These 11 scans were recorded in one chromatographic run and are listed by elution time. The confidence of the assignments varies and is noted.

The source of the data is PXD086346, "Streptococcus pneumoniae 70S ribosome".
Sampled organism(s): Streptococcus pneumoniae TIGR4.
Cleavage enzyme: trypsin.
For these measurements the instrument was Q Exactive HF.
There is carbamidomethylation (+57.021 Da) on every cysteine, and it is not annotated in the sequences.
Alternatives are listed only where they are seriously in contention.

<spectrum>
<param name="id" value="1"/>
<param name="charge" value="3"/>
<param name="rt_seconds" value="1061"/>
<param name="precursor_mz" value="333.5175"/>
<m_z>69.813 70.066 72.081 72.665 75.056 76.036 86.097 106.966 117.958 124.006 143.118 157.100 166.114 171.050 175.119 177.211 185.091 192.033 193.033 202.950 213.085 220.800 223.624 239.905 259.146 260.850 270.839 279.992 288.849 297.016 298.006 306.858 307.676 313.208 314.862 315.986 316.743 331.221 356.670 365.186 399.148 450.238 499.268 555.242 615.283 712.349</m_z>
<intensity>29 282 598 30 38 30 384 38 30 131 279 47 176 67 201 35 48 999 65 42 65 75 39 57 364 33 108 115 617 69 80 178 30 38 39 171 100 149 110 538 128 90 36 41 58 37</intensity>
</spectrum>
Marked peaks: imm(P) at 70.066, imm(V) at 72.081, imm(L/I) at 86.097, b2 at 157.100, y2²⁺ at 166.114, y1 at 175.119, int PD-CO at 185.091, int PD at 213.085, y3²⁺ at 223.624, y4²⁺ at 259.146, y2-H2O at 313.208, y2 at 331.221, y6-NH3²⁺ at 356.670, y6²⁺ at 365.186, y8²⁺ at 450.238, y4-H2O at 499.268, y5-NH3 at 615.283
Match: VGIPDADRR
Estimated probability: 99%
Error: +0.2 ppm; Bonds covered: 7 of 8; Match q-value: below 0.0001; Neutral mass: 997.531 Da; Residues whose order the peaks leave open: P4-D5

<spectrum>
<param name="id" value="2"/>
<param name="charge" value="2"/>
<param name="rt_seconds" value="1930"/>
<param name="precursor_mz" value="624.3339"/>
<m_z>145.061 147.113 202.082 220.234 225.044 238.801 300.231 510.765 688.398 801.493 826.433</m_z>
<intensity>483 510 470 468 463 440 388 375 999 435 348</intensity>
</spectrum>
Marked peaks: b2 at 145.061, y1 at 147.113, b3 at 202.082, y6 at 688.398, y7 at 801.493
Match: SGGGSTITQQLAK
Estimated probability: 90%
Error: +1.2 ppm; Bonds covered: 5 of 12; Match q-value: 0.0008; Neutral mass: 1246.653 Da; Residues whose order the peaks leave open: S1-G2, G4-T6, T8-A12

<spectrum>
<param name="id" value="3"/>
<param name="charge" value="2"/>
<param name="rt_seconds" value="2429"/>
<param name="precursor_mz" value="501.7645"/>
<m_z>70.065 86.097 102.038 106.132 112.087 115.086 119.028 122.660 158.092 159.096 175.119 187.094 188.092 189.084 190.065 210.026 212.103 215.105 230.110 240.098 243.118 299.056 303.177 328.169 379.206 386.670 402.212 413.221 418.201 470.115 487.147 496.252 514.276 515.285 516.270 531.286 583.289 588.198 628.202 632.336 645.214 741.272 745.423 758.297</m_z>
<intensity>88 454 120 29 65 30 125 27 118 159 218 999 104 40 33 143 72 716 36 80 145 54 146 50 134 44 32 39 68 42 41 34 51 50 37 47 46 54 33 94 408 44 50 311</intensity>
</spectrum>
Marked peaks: imm(L/I) at 86.097, imm(R-NH3) at 112.087, y1-NH3 at 158.092, y1 at 175.119, a2 at 230.110, b2-H2O at 240.098, y3 at 303.177, y4 at 418.201, y5 at 531.286, y6 at 632.336, y7 at 745.423
Match: QELTLDAGR
Estimated probability: 99%
Error: +0.3 ppm; Bonds covered: 6 of 8; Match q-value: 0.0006; Neutral mass: 1001.514 Da; Residues whose order the peaks leave open: Q1-E2, A7-G8

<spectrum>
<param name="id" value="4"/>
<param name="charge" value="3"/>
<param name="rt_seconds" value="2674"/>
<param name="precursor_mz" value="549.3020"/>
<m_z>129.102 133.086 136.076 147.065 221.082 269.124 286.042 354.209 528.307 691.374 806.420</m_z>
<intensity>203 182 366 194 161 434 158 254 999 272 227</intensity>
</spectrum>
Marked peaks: b2²⁺ at 129.102, imm(Y) at 136.076, int PGN at 269.124, y5 at 528.307, y6 at 691.374, y7 at 806.420
Match: KKIENNLDYPGNIK
Estimated probability: 90%
Error: +0.4 ppm; Bonds covered: 4 of 13; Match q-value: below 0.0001; Neutral mass: 1644.884 Da; Residues whose order the peaks leave open: I3-L7, P10-K14

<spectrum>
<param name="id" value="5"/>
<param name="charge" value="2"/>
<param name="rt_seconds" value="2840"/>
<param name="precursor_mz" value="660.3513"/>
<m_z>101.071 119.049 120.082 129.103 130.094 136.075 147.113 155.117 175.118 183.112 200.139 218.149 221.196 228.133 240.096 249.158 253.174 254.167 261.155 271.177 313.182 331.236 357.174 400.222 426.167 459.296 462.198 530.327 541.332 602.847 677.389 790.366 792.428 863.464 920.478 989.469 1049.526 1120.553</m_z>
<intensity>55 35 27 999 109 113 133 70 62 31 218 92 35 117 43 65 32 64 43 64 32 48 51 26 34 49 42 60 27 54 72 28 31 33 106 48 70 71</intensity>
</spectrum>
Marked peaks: imm(Q) at 101.071, imm(F) at 120.082, y1-H2O at 129.103, y1 at 147.113, b2-NH3 at 183.112, b2 at 200.139, y2 at 218.149, b3 at 271.177, y3 at 331.236, b4 at 400.222, y4 at 459.296, int DFAQ at 462.198, y5 at 530.327, y6 at 677.389, b8 at 790.366, y7 at 792.428, y8 at 863.464, y9 at 920.478, b10 at 989.469, y10 at 1049.526, y11 at 1120.553
Match: AKAEGADFAQLAK
Estimated probability: 99%
Error: -0.1 ppm; Bonds covered: 11 of 12; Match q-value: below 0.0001; Neutral mass: 1318.688 Da; Residues whose order the peaks leave open: A1-K2

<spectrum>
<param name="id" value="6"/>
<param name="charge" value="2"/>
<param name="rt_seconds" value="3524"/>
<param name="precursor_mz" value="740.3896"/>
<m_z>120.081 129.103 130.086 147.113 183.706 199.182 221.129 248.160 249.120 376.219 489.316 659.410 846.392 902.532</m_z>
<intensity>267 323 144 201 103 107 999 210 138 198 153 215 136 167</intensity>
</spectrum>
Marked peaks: imm(F) at 120.081, y1-H2O at 129.103, y1-NH3 at 130.086, y1 at 147.113, a2 at 221.129, y2 at 248.160, b2 at 249.120, y4 at 376.219, y7 at 659.410, y9 at 902.532
Match: TFDDVDKGILGATK
Estimated probability: 90%
Error: +2.0 ppm; Bonds covered: 6 of 13; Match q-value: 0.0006; Neutral mass: 1478.765 Da; Residues whose order the peaks leave open: T1-F2, D3-V5, D6-K7, G8-L10, G11-A12

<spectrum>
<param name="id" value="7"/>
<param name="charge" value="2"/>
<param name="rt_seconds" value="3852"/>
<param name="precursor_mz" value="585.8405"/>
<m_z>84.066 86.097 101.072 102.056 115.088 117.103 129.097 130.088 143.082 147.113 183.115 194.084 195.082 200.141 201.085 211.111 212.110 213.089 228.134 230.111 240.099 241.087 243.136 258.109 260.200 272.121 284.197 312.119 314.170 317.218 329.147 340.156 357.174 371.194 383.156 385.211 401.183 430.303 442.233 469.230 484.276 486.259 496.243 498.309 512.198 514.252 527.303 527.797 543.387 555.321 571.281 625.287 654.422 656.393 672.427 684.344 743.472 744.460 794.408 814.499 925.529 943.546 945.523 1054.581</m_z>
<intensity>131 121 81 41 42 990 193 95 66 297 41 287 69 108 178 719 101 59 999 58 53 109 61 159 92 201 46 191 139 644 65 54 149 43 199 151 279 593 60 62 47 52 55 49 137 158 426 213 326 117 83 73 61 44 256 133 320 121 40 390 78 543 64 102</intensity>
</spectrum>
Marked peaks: imm(L/I) at 86.097, imm(Q) at 101.072, imm(E) at 102.056, int AA-CO at 115.088, y1-NH3 at 130.088, int AA at 143.082, y1 at 147.113, a2 at 200.141, int EA at 201.085, b2-NH3 at 211.111, b2 at 228.134, int QE-H2O at 240.099, int EI at 243.136, int QE at 258.109, y2 at 260.200, int ILG at 284.197, int AEI at 314.170, y3 at 317.218, int QEA at 329.147, b3 at 357.174, int AAEI at 385.211, y4 at 430.303, y10-H2O²⁺ at 527.303, y10-NH3²⁺ at 527.797, y5 at 543.387, y6-H2O at 654.422, y6 at 672.427, y7 at 743.472, y8 at 814.499, y9-H2O at 925.529, y9 at 943.546, y10-NH3 at 1054.581
Match: VQEAAEILGLK
Estimated probability: 99%
Error: +0.7 ppm; Bonds covered: 9 of 10; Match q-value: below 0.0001; Neutral mass: 1169.666 Da; Residues whose order the peaks leave open: V1-Q2

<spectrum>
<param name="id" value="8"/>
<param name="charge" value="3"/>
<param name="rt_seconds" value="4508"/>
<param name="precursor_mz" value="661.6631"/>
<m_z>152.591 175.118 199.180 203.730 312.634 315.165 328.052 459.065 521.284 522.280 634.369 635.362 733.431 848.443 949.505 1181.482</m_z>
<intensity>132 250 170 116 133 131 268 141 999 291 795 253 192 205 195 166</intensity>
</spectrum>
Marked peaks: y1 at 175.118, y5 at 521.284, y6 at 634.369, y7 at 733.431, y9 at 949.505
Match: QKNWEGAGYTDVIGAFAR
Estimated probability: 90%
Error: +1.4 ppm; Bonds covered: 5 of 17; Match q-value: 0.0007; Neutral mass: 1981.967 Da; Residues whose order the peaks leave open: Q1-Y9, T10-D11, G14-A17

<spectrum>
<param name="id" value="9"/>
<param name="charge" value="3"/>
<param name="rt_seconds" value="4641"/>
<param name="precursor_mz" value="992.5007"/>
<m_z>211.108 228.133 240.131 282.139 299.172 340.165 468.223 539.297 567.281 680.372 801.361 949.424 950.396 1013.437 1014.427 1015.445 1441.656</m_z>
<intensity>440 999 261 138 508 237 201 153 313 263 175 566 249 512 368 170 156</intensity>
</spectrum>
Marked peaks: b2-NH3 at 211.108, b2 at 228.133, b3-NH3 at 282.139, b3 at 299.172, int PNQ at 340.165, int PNQQ at 468.223, int PNQQVL at 680.372, y6 at 801.361, y8 at 1013.437, y12 at 1441.656
Match: NLAPNQQVLILSDKAEEVPDM[Oxidation]YGWTK
Estimated probability: 30%
Close rivals: NLAPNQQVLLLSDKAEEVPDM[Oxidation]YGWTK, 30%
The I/L forms fit the peaks equally well.
Neutral mass: 2974.480 Da

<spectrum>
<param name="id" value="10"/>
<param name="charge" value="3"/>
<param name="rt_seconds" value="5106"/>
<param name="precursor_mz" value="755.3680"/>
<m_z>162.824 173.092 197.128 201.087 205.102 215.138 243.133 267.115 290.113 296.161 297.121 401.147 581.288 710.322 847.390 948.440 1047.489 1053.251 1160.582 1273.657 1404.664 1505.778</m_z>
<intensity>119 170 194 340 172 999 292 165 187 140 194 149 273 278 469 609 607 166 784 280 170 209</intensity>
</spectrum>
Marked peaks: int AE-CO at 173.092, int AE at 201.087, a2 at 215.138, b2 at 243.133, b3-H2O at 296.161, y5 at 581.288, y6 at 710.322, y7 at 847.390, y8 at 948.440, y9 at 1047.489, y10 at 1160.582, y11 at 1273.657, y13 at 1505.778
Match: ELAEQGMTMIIVTHEMGFAR
Estimated probability: 90%
Error: +1.0 ppm; Bonds covered: 9 of 19; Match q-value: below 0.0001; Neutral mass: 2263.082 Da; Residues whose order the peaks leave open: E1-L2, A3-M7, T8-M9, M16-R20

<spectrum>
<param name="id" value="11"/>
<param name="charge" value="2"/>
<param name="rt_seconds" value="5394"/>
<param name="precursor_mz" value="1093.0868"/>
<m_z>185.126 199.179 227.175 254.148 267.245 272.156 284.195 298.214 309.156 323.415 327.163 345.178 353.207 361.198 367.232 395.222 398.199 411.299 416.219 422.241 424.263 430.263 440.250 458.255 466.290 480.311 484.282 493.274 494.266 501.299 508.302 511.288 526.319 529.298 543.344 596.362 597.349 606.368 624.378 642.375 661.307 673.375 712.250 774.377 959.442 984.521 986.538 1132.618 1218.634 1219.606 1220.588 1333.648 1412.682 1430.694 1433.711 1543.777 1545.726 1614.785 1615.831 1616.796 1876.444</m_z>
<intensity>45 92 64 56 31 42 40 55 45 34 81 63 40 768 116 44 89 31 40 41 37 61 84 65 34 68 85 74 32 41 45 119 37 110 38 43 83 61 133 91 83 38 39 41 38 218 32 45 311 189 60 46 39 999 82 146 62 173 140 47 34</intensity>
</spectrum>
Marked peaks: int IA at 185.126, a2 at 199.179, b2 at 227.175, int SIA-H2O at 254.148, int SIA at 272.156, b3 at 284.195, int IGSS at 345.178, y2 at 361.198, a5 at 430.263, b5-H2O at 440.250, b5 at 458.255, b7-H2O at 624.378, b7 at 642.375, y6 at 661.307, y7 at 774.377, y9 at 984.521, y11 at 1218.634, y12 at 1333.648, y13-H2O at 1412.682, y13 at 1430.694, y14 at 1543.777
Match: LIGSSIALPDSFPILGAGDWR
Estimated probability: 95%
Error: +0.5 ppm; Bonds covered: 11 of 20; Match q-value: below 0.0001; Neutral mass: 2184.159 Da; Residues whose order the peaks leave open: I6-A7, S11-F12, P13-I14, G16-D19, W20-R21